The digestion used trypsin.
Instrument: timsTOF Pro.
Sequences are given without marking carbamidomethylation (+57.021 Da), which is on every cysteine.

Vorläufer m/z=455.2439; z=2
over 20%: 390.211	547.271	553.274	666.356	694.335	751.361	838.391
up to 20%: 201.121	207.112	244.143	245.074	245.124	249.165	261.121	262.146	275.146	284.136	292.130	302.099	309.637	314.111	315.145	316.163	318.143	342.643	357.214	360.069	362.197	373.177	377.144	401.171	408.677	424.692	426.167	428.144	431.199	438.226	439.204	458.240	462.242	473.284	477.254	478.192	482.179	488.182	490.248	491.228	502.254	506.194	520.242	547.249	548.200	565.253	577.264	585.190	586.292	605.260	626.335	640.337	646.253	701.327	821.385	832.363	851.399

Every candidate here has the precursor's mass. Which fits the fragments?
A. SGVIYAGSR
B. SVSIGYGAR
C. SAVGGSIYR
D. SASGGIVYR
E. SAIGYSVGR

Best fit: A

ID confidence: 98%
What each peak is: 390.21 -> y4; 553.27 -> y5 +Y; 666.36 -> y6 +I; 357.21 -> b4; 244.14 -> y2-18; 245.12 -> y2-17; 292.13 -> internal YAG
Looks chimeric with: ASGFGDEVK, charge 2, m/z 455.22; its peaks: 490.25 -> y4; 547.27 -> y5; 751.36 -> y7; 838.39 -> y8